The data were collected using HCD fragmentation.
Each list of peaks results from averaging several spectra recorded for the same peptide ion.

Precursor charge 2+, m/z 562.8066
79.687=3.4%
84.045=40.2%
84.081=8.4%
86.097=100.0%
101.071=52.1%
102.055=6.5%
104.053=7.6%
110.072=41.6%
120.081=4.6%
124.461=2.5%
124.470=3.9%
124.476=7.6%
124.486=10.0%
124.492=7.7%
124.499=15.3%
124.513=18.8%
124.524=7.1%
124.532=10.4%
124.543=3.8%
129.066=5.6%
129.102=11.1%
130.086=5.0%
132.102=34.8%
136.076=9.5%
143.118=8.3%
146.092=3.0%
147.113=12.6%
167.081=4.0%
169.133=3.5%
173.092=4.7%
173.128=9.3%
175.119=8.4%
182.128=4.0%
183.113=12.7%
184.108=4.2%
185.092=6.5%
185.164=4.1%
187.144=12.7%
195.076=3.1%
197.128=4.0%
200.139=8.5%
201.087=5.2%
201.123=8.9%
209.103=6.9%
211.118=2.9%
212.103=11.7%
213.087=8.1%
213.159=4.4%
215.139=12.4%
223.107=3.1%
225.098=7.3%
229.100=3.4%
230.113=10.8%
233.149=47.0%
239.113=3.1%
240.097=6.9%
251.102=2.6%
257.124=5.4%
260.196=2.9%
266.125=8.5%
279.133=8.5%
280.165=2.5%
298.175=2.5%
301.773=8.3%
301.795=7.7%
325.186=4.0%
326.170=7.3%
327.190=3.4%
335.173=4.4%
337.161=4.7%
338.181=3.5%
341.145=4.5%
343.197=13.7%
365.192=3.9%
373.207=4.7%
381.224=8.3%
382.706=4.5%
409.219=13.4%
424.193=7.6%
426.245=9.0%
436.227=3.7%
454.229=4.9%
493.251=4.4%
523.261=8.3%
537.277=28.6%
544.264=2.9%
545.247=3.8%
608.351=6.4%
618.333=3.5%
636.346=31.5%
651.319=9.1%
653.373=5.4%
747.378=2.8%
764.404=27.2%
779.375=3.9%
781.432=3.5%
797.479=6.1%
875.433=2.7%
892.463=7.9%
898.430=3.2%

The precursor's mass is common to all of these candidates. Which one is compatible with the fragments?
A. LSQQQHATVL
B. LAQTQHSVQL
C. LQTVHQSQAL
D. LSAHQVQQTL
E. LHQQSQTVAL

Answer: D
Count the b and y ions that match: 2 for A, 1 for B, 2 for C, 9 for D and 2 for E.

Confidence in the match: 99%
Interpreted peaks: 86.097 L/I immonium, 101.071 Q immonium, 233.149 y2, 110.072 H immonium, 84.045 Q-NH3 immonium, 132.102 y1, 636.346 b6, 537.277 b5, 764.404 b7, 343.197 y3-H2O, 409.219 b4, 183.113 b2-H2O, 215.139 y2-H2O, 212.103 internal-QT-H2O, 230.113 internal-QT, 173.128 a2, 201.123 b2, 266.125 internal-HQ, 381.224 a4, 892.463 b8, 424.193 internal-SAHQ, 209.103 internal-AH, 608.351 a6, 257.124 internal-QQ, 337.161 internal-AHQ, 382.706 b7(2+), 493.251 internal-HQVQ, 365.192 internal-HQV, 436.227 internal-AHQV, 618.333 b6-H2O, 747.378 b7-NH3, 875.433 b8-NH3